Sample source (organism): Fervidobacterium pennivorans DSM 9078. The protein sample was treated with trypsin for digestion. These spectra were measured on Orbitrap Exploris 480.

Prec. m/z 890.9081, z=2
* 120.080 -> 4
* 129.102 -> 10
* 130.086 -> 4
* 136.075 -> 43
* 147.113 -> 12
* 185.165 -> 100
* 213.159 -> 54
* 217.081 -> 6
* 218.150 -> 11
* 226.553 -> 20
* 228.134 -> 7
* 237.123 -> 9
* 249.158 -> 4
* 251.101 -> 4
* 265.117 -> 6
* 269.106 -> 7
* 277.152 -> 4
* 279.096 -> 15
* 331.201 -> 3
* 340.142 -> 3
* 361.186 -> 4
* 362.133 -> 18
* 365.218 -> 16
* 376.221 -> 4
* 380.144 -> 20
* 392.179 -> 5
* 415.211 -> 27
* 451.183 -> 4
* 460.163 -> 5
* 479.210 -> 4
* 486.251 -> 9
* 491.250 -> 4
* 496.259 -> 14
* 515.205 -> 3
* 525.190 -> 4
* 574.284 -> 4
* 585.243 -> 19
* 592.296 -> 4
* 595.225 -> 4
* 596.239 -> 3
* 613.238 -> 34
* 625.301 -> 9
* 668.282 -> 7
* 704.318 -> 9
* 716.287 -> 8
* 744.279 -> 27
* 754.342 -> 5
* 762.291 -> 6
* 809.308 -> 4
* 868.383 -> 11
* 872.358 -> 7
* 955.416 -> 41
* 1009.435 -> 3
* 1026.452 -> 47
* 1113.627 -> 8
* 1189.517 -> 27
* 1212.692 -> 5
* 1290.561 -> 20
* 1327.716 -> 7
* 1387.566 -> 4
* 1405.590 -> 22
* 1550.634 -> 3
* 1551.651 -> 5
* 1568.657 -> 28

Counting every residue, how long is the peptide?
15 amino acid residues.

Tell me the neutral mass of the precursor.
From (m/z − 1.00728) × 2 we get 1779.802 Da.

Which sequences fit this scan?
VIYDTYASNEEMFAK (99%)

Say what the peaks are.
147.113 y1; 218.150 y2; 365.218 y3; 496.259 y4; 625.301 y5; 754.342 y6; 868.383 y7; 955.416 y8; 1026.452 y9; 1189.517 y10; 1290.561 y11; 1405.590 y12; 1568.657 y13; 213.159 b2; 376.221 b3; 491.250 b4; 592.296 b5; 129.102 y1-18; 130.086 y1-17; 1009.435 y9-17; 1550.634 y13-18; 574.284 b5-18; 185.165 a2; 217.081 int. DT; 237.123 int. TY-28; 249.158 int. IY-28; 251.101 int. YD-28; 265.117 int. TY; 277.152 int. IY; 279.096 int. YD; 362.133 int. YDT-18; 380.144 int. YDT; 392.179 int. IYD; 451.183 int. DTYA; 120.080 Imm-F; 136.075 Imm-Y

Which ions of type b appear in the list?
b2, b3, b4 and b5.

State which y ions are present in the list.
y1, y2, y3, y4, y5, y6, y7, y8, y9, y10, y11, y12 and y13.

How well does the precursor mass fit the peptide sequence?
Calculation gives m/z 890.9086, hence an error of -0.5 ppm.